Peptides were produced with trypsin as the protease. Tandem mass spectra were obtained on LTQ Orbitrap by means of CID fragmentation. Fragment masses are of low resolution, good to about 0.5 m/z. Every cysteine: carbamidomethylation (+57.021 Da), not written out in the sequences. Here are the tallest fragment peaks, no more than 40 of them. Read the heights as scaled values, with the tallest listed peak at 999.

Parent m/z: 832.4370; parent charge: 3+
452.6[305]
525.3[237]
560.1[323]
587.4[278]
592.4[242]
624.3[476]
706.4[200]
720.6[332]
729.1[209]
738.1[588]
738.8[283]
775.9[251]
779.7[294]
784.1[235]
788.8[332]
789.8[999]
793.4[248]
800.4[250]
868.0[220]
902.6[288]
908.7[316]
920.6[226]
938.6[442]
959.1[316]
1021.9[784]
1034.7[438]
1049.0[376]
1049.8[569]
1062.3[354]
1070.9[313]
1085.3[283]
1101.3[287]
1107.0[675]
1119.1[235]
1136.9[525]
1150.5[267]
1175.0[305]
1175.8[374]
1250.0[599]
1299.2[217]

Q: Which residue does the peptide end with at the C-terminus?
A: That is lysine (K).

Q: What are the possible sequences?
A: KAVEHLDDLPGALSELSDLHAHK
Match confidence: 99%
Alternative assignments: -

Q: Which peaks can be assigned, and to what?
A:
ion	m/z
b10^2+	560.1
y6	720.6
y14-H2O^2+	729.1
y14^2+	738.1
b15-H2O^2+	779.7
b22^3+ or y22-H2O^3+	784.1
b15^2+	788.8
y8-H2O	902.6
b8	908.7
y8	920.6
b9	1021.9
y19^2+	1034.7
y9	1049.8
b21^2+	1107.0
y10	1136.9
y11	1250.0

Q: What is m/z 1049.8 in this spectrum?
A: The peak at m/z 1049.8 comes from y9, that is, the last 9 residues (ELSDLHAHK), charge 1+.